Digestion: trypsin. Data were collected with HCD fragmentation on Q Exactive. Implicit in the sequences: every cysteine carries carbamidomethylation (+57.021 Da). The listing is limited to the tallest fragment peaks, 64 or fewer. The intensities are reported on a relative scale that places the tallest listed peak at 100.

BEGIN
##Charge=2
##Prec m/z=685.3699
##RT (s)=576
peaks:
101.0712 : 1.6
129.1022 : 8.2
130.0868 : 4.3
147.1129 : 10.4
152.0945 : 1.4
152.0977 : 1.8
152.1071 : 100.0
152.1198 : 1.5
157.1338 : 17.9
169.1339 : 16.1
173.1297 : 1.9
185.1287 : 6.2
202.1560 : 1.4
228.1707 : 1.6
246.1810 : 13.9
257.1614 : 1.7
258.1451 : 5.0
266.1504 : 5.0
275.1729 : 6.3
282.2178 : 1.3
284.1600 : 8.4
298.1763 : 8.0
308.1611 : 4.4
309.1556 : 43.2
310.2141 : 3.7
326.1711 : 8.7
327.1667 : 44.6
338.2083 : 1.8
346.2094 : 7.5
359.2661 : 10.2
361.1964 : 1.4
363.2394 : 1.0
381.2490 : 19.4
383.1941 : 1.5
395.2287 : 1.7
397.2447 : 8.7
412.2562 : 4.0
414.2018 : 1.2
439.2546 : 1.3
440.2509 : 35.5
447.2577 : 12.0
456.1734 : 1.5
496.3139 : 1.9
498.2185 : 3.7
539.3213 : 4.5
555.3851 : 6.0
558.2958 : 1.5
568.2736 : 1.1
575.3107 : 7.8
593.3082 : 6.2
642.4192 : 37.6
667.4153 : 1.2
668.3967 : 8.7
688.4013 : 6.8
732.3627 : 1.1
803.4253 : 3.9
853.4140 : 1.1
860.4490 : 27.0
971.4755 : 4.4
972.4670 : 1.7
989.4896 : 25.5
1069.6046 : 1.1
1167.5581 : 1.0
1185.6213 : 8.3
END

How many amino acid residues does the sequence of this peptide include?
Its length is 12 residues.

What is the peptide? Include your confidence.
1. ALK[Crotonyl]EGDIQTAQK (prob. 99%)

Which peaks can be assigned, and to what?
860.4490 y8+
989.4896 y9+
381.2490 b3+
157.1338 a2+
447.2577 y4+
147.1129 y1+
1185.6213 y10+
129.1022 y1-H2O+
575.3107 y5+
346.2094 y3+
688.4013 y6+
275.1729 y2+
185.1287 b2+
593.3082 y10++
258.1451 y2-NH3+
971.4755 y9-H2O+
130.0868 y1-NH3+
803.4253 y7+
498.2185 int K[Crotonyl]EGD
972.4670 y9-NH3+
257.1614 y2-H2O+
101.0712 imm. Q
558.2958 y5-NH3+
383.1941 int K[Crotonyl]EG
439.2546 int LK[Crotonyl]E
414.2018 int GDIQ
363.2394 b3-H2O+

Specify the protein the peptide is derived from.
N-acetylneuraminate lyase (nanA, P0A6L5), residues 223 to 234.

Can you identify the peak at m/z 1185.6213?
The ion y10+ gives the peak at m/z 1185.6213; it corresponds to the last 10 residues (KEGDIQTAQK), charge 1+.

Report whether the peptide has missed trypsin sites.
No missed cleavages.

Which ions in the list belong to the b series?
b2 and b3.